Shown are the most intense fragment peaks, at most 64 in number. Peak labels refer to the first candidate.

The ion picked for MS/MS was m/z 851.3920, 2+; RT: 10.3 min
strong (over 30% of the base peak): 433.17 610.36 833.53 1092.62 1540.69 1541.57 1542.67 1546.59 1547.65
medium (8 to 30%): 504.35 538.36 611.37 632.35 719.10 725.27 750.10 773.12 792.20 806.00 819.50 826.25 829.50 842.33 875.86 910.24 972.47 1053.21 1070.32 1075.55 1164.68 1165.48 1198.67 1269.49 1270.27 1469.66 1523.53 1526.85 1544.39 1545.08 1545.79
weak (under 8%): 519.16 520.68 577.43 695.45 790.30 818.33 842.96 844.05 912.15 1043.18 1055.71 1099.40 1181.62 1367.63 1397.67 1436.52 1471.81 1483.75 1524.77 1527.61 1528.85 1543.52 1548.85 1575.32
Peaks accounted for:
- 1092.62: b7
- 610.36: y4
- 433.17: b1
- 1070.32: y8
- 1269.49: y10
- 1198.67: y9
- 910.24: y7
- 842.33: parent-H2O 2+
- 611.37: y4 M+1
- 632.35: b3
- 1075.55: b7-NH3
- 504.35: b2
- 725.27: y5
- 792.20: b4
- 1181.62: y9-NH3
- 1367.63: b9
First choice: (tmtpro)-QAQC(cam)GQDFQC(cam)R (confidence 0.99)
Bonds covered: 7 of 10
Protein's organism: Mus musculus
Residues the ladder does not order: G5-Q6, F8-Q9, C10-R11

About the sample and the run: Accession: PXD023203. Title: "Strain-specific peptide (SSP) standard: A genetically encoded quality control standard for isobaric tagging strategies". The sample comes from Mus musculus. Experimental condition: material: liver; mixed channels: liver from 8 mouse strains (129S1/SvImJ, A/J, C57BL/6J, CAST/EiJ, NOD/ShiLtJ, NZO/HlLtJ, PWK/PhJ, WSB/EiJ). The protease used was trypsin. The instrument was Orbitrap Eclipse, and the fragmentation method was CID. Fragments were measured at unit resolution, so match them within 0.5 m/z.